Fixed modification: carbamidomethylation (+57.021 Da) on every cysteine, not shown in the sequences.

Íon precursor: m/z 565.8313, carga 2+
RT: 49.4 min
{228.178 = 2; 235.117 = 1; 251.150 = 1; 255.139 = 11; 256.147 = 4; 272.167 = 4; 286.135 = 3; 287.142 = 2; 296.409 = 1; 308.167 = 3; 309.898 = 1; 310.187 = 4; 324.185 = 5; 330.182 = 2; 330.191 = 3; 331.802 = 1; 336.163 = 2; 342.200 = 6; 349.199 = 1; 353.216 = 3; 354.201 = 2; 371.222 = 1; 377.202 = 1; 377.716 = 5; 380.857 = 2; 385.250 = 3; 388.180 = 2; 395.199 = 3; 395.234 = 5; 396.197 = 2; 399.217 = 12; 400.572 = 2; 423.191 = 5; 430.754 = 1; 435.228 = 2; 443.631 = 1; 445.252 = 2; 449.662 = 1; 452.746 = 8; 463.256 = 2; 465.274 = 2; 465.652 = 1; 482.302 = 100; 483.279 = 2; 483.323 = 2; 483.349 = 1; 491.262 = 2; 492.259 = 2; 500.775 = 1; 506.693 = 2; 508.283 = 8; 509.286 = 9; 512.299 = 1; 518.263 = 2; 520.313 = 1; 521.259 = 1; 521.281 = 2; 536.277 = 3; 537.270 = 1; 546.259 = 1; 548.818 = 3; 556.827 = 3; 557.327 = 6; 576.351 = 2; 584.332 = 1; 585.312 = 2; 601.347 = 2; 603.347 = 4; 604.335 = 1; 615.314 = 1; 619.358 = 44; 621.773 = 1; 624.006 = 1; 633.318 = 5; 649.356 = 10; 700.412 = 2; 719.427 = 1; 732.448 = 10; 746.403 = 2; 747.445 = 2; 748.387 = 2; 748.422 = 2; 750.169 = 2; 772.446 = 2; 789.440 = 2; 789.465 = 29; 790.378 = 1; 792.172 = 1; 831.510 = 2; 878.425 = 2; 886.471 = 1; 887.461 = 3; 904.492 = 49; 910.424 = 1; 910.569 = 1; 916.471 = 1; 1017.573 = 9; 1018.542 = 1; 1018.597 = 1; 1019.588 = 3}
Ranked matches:
1. LLDGLHPLPR - confident
Modifications: none; Calculated monoisotopic mass: 1129.6608 Da; Bonds covered: 8 of 9; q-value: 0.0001; Neutral mass: 1129.648 Da; Termini: one end was not made by the enzyme; Order not fixed by the main ion series: P9-R10
Identified fragments: 272.167 (y2 +PR), 385.250 (y3 +L), 482.302 (y4 +P), 619.358 (y5 +H), 310.187 (y5++), 732.448 (y6 +L), 789.465 (y7 +G), 395.234 (y7++), 904.492 (y8 +D), 452.746 (y8++), 1017.573 (y9 +L), 509.286 (y9++), 342.200 (b3 +LLD), 399.217 (b4 +G), 512.299 (b5 +L), 649.356 (b6 +H), 746.403 (b7 +P), 255.139 (y2-NH3), 465.274 (y4-NH3), 772.446 (y7-NH3), 886.471 (y8-H2O), 887.461 (y8-NH3), 500.775 (y9-NH3++), 324.185 (b3-H2O), 371.222 (a4), 556.827 (prec-H2O++), 235.117 (internal HP), 286.135 (internal LDG), 308.167 (internal GLH), 423.191 (internal DGLH), 445.252 (internal HPLP)

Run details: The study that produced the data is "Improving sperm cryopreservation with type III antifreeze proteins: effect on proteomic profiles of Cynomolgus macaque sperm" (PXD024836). Sample conditions: organism: Macaca fascicularis; material: sperm. Proteins were proteolysed with trypsin. The measurements were made on timsTOF Pro.